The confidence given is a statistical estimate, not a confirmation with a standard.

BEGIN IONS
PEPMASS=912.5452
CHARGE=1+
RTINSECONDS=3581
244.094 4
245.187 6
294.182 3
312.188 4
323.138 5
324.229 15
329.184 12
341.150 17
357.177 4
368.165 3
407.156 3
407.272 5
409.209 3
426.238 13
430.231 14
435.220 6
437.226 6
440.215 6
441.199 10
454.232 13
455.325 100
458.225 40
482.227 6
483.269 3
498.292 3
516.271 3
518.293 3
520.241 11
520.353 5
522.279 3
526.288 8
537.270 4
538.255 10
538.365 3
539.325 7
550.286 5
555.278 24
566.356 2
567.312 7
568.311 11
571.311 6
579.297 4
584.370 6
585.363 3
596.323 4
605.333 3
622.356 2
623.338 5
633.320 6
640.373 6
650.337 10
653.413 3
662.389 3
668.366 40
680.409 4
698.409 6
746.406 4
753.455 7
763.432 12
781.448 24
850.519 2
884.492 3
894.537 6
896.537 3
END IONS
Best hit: TINEPILL, probability 99%
Modifications: none
Chemical formula: C42H73N9O13
Mass error: +5.6 ppm
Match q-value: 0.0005
Protein match: Asparagine--tRNA ligase, cytoplasmic (NARS1, O43776)
Protein's organism: Homo sapiens
Observed mass: 911.538 Da
Order not shown by the fragments: T1-I2
Peak identities: 245.187 [y2]; 455.325 [y4]; 584.370 [y5]; 698.409 [y6]; 329.184 [b3]; 458.225 [b4]; 555.278 [b5]; 668.366 [b6]; 781.448 [b7]; 566.356 [y5-H2O]; 680.409 [y6-H2O]; 440.215 [b4-H2O]; 441.199 [b4-NH3]; 537.270 [b5-H2O]; 538.255 [b5-NH3]; 763.432 [b7-H2O]; 430.231 [a4]; 640.373 [a6]; 753.455 [a7]; 894.537 [prec-H2O]; 244.094 [int. NE]; 323.138 [int. NEP-H2O]; 324.229 [int. PIL]; 341.150 [int. NEP]; 357.177 [int. INE]; 454.232 [int. INEP]

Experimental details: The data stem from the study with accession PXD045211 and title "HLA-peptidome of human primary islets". Sample species: Homo sapiens. These peptides were analyzed without prior protease digestion. Mass spectrometer used: timsTOF SCP.